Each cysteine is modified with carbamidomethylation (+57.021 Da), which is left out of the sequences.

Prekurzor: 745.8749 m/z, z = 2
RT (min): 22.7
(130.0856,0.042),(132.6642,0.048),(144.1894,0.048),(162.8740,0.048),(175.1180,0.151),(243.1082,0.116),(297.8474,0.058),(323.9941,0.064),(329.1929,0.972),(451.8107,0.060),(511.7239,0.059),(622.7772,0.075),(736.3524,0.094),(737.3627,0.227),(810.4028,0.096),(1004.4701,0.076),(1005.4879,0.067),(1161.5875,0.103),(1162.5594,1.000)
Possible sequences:
1. NGAAGGPRPAPTDGPR (90%)
Monoisotopic mass: 1489.7386 Da
Precursor mass error: -2.2 ppm
Matched intensity: 75%
Backbone bonds with an ion: 4 of 15
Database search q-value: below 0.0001
Annotated peaks: y1 (175.1180), b3 (243.1082), y3 (329.1929), precursor-17^2 (737.3627), y8 (810.4028), b13 (1162.5594)

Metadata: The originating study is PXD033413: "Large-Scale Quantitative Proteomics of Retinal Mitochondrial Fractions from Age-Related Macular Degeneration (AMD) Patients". The origin of the sample is Homo sapiens. Recorded for this sample: material: retinal pigment epithelium, organelle-enriched fraction; clinical group: early AMD (Minnesota Grading System stage 2). The enzyme used for digestion was trypsin. Instrument | Orbitrap Fusion Lumos.